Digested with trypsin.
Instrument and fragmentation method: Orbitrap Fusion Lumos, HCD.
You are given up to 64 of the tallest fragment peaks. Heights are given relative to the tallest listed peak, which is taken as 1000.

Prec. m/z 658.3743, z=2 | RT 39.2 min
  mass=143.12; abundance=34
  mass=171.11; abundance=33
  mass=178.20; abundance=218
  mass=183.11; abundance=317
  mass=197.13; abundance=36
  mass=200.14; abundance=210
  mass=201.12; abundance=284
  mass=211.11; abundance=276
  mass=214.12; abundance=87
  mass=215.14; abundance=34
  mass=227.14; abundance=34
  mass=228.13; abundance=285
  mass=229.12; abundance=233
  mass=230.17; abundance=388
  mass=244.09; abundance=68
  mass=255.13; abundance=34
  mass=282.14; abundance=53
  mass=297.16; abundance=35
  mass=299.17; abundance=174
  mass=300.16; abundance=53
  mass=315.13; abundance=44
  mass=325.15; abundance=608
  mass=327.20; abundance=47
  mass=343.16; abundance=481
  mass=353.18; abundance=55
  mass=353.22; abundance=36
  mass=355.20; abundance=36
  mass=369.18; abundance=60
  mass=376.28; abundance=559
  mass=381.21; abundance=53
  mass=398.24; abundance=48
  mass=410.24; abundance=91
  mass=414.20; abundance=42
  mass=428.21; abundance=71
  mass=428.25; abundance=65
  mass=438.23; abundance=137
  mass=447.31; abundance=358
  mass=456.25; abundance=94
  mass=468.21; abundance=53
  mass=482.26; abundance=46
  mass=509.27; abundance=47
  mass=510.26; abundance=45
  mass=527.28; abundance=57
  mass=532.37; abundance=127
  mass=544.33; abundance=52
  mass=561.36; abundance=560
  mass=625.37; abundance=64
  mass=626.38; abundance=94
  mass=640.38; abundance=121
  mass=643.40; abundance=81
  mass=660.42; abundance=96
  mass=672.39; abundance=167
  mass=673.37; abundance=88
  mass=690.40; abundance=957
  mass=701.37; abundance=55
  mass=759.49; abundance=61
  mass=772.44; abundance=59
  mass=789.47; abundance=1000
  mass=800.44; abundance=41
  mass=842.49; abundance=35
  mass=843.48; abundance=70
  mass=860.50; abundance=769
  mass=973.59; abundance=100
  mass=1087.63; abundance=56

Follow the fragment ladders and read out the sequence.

With a charge of 2+, the precursor at m/z 658.3743 amounts to 1314.734 Da as a neutral molecule.

Take water plus a proton (19.018) as the start and read the y series from the C-terminus:
y1 376.28: +357.26 = K(+229.16)
y2 447.31: +71.03 = A
y3 561.36: +114.05 = N
y4 690.40: +129.04 = E
y5 789.47: +99.07 = V
y6 860.50: +71.03 = A
y7 973.59: +113.09 = L/I
y8 1087.63: +114.04 = N
The gap from the last y ion to the whole peptide (MH+) is 228.11, which corresponds to a mass that would fit D + L/I, or E + V, or M + P

From a start of one proton (1.007), the b ions read from the N-terminal end:
b2 229.12: +228.11 = a mass that would fit D + L/I, or E + V, or M + P
b3 343.16: +114.04 = N
b4 456.25: +113.09 = L/I
b5 527.28: +71.03 = A

So far the sequence reads (228.11 Da)NLAVENAK[TMT6plex], with masses in place of the unread parts. L stands for leucine or isoleucine, which have the same mass.

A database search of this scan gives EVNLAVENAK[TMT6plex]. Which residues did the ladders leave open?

228.11 = EV (calculated 228.111)
Calculated mass 1314.735 Da; observed 1314.734 Da.

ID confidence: 99%
Marked peaks:
* 376.28 = y1
* 447.31 = y2
* 561.36 = y3
* 690.40 = y4
* 789.47 = y5
* 860.50 = y6
* 973.59 = y7
* 1087.63 = y8
* 229.12 = b2
* 343.16 = b3
* 456.25 = b4
* 527.28 = b5
* 672.39 = y4-18
* 673.37 = y4-17
* 772.44 = y5-17
* 842.49 = y6-18
* 843.48 = y6-17
* 211.11 = b2-18
* 325.15 = b3-18
* 438.23 = b4-18
* 509.27 = b5-18
* 510.26 = b5-17
* 201.12 = a2
* 428.25 = a4
* 143.12 = AV-28 internal
* 171.11 = AV internal
* 200.14 = NL-28 internal
* 214.12 = VN internal
* 228.13 = NL internal
* 244.09 = EN internal
* 282.14 = AVE-18 internal
* 299.17 = NLA internal
* 300.16 = AVE internal
* 315.13 = ENA internal
* 327.20 = VNL internal
* 398.24 = VNLA internal
* 414.20 = AVEN internal
* 230.17 = intact tag